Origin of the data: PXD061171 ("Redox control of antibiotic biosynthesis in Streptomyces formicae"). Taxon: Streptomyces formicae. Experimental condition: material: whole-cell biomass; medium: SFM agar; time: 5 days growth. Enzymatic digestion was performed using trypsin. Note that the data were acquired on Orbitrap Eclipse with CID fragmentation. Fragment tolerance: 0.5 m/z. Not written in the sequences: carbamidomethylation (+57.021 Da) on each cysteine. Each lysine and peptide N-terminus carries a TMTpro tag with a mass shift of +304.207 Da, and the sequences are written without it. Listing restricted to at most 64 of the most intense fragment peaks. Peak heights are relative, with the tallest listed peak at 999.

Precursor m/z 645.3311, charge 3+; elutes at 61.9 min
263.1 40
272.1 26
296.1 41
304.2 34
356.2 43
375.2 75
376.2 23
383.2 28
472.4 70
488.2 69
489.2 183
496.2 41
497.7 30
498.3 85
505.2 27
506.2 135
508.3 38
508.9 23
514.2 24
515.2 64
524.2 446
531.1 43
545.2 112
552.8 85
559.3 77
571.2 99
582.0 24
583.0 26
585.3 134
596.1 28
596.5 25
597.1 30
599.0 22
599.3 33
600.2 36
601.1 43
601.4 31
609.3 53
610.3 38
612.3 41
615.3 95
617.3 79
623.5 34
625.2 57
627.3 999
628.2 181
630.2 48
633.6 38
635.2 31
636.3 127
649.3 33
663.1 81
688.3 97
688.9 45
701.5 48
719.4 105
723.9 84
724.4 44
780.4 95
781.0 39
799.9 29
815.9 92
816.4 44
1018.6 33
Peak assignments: 304.2 [y2 +ER], 375.2 [y3 +A], 488.2 [y4 +L], 630.2 [y6 +AA], 701.5 [y7 +A], 649.3 [b4], 552.8 [b9++], 688.3 [b12++ +EAA], 723.9 [b13++ +A], 780.4 [b14++ +L], 815.9 [b15++ +A], 376.2 [y3 13C]
Peptide: TGDAPASEAEAAALAER - fairly confident
Error: +0.1 ppm
Share of listed intensity explained: 15%
Backbone bonds with an ion: 8 of 16
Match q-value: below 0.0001
Organism: Streptomyces formicae